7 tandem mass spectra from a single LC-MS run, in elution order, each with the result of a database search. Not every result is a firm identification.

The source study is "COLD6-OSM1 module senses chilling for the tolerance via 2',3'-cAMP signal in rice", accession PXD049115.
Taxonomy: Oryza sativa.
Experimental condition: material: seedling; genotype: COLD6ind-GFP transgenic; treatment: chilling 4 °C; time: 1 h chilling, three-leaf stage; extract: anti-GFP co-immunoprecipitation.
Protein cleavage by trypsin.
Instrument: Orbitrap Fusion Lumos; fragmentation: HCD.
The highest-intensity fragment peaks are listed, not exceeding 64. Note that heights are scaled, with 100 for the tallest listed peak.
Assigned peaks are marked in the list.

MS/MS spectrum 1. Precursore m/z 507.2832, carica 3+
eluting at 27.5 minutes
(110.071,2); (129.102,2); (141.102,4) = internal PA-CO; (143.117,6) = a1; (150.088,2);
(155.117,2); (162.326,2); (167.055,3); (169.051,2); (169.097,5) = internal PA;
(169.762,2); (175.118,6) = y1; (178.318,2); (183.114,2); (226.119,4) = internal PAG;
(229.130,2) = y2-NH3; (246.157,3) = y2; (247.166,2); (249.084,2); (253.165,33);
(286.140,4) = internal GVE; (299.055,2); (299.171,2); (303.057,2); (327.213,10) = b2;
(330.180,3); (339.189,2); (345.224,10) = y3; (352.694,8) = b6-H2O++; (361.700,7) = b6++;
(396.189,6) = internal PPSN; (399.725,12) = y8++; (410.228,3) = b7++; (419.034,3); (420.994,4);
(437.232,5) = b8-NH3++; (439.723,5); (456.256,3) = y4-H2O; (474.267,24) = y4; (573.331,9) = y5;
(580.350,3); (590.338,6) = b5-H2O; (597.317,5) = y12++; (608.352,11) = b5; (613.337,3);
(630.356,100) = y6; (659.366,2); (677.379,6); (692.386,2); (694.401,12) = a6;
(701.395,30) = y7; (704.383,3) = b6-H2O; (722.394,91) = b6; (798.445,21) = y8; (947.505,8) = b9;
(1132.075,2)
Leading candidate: [Carbamidomethyl]-LRPPSNPAGVEVAR (favoured, 70%)

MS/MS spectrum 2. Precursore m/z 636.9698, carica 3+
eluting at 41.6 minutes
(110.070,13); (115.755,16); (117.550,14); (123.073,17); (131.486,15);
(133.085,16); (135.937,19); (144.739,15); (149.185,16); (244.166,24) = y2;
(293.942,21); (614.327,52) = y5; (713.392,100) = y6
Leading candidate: ASGSC[Carbamidomethyl]DFAGAASIVNQQPK at M+1 (uncertain, 60%)

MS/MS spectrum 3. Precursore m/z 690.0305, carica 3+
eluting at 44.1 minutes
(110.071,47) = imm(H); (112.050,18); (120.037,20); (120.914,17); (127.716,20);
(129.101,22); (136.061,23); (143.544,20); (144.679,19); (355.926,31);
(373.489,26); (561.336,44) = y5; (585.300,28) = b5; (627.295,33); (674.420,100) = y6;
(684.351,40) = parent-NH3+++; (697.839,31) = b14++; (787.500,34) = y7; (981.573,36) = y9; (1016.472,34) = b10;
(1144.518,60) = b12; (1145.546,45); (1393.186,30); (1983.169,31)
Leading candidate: RDVVDGSSAEAGHIIATTIR (probable, 90%)
Theoretical neutral mass: 2067.0709 Da
Explained intensity: 56%

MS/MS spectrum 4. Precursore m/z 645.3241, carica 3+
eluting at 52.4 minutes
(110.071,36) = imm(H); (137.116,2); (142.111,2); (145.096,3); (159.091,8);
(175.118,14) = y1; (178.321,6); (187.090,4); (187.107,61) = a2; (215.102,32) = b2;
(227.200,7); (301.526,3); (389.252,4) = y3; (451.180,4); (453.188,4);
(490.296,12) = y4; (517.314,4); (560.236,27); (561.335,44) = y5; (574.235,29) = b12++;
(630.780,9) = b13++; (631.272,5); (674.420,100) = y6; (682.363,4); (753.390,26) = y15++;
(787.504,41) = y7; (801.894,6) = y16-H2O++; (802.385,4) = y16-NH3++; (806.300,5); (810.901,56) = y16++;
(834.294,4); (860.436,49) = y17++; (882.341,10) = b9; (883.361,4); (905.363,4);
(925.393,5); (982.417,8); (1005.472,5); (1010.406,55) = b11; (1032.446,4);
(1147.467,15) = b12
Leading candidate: DVVDGSSAEAGHIIATTIR + a sodium ion in place of a proton (+21.982 Da) (site open) (probable, 90%)

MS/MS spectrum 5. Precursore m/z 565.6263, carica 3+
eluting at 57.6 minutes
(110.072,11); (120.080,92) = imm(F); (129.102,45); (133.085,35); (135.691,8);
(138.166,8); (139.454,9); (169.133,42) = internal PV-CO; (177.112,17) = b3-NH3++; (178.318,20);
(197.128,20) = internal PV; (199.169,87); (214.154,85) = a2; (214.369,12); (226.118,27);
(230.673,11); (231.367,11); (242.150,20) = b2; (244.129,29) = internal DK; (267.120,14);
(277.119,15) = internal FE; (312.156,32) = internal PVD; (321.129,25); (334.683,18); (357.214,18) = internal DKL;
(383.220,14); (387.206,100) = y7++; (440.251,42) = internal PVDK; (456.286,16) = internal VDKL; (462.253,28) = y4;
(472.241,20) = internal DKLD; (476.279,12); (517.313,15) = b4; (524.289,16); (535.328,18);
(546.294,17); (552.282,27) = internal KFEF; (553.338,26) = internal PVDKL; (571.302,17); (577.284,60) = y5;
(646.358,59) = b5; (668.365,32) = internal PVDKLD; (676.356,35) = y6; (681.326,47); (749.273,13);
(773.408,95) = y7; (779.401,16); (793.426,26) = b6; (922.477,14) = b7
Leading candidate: [Carbamidomethyl]-AIKFEFEPVDKLDS (favoured, 70%)

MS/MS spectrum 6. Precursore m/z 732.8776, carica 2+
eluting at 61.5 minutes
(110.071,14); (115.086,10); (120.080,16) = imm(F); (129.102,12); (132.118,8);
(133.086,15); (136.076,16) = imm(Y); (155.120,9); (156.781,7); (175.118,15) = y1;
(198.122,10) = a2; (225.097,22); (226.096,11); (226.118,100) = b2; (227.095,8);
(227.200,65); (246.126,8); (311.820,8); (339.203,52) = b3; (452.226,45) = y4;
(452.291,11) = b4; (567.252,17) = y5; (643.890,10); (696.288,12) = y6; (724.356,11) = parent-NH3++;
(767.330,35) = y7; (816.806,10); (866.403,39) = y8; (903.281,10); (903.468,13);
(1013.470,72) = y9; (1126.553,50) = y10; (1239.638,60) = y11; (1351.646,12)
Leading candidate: PQLLFVAEDYGGR (secure, 99%)
Theoretical neutral mass: 1463.7409 Da
Explained intensity: 69%

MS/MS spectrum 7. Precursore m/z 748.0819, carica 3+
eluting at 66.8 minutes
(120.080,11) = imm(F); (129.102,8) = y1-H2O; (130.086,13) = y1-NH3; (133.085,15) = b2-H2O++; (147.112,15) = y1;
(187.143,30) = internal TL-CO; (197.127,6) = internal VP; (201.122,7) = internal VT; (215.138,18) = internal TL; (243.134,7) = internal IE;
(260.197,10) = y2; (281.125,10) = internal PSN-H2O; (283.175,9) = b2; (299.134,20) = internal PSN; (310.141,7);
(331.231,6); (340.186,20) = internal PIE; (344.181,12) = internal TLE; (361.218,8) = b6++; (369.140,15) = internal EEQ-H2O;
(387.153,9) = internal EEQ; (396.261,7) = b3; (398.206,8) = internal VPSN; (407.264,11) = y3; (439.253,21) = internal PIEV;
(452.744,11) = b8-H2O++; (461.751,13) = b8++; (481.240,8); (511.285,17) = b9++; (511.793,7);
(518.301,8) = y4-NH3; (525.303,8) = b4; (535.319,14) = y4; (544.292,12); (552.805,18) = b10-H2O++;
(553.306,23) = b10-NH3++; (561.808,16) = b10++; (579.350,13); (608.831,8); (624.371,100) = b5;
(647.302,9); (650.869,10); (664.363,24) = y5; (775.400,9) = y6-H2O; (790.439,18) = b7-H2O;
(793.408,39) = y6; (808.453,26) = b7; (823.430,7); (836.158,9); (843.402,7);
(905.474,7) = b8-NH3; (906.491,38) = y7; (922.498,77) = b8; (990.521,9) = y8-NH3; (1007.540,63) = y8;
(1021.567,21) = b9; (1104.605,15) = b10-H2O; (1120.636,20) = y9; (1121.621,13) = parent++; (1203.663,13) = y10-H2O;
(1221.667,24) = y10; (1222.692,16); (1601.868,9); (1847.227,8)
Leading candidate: [Carbamidomethyl]-KPIEVPSNVTLTLEEQFIK (favoured, 70%)